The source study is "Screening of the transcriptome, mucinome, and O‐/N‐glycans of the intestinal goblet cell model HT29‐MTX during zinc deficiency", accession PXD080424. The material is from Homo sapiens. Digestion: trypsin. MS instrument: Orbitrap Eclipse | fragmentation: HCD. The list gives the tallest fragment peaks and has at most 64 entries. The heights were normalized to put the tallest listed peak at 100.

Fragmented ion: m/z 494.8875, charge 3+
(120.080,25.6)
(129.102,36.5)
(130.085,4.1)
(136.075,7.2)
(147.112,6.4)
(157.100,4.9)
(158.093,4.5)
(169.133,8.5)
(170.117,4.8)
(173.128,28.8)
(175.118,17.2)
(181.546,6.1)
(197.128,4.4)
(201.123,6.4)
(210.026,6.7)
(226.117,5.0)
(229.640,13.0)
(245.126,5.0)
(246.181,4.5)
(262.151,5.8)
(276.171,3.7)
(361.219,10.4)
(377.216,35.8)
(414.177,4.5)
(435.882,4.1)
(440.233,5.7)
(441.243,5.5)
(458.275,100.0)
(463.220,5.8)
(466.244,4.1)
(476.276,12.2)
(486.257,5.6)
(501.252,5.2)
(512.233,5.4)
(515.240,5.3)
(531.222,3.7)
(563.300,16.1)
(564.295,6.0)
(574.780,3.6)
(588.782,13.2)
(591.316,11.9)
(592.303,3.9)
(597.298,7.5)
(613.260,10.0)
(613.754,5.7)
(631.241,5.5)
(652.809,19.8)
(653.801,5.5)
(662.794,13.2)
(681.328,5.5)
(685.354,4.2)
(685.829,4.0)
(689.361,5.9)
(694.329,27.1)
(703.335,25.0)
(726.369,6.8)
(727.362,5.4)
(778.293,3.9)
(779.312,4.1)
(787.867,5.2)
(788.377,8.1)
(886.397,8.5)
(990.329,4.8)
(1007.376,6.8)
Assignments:
- y1 +R, 175.118
- y2 +T, 276.171
- y3 +T, 377.216
- y4 +V, 476.276
- y5 +D, 591.316
- b3 +FEH, 414.177
- b5 +CN, 631.241
- b6 +F, 778.293
- b8 +ND, 1007.376
- y1-NH3, 158.093
- y4-H2O, 458.275
- y4-H2O^2+, 229.640
- b8-NH3, 990.329
- immonium F, 120.080
First choice: FEHCNFNDVTTR
Reliability: 0.99
Chemical formula: C63H91N19O21S
Matched intensity: 37%
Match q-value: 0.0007
From protein: CD59 glycoprotein (CD59, P13987)
Residues: 67-78
Species: Homo sapiens
Order taken from the database: F1-H3, C4-N5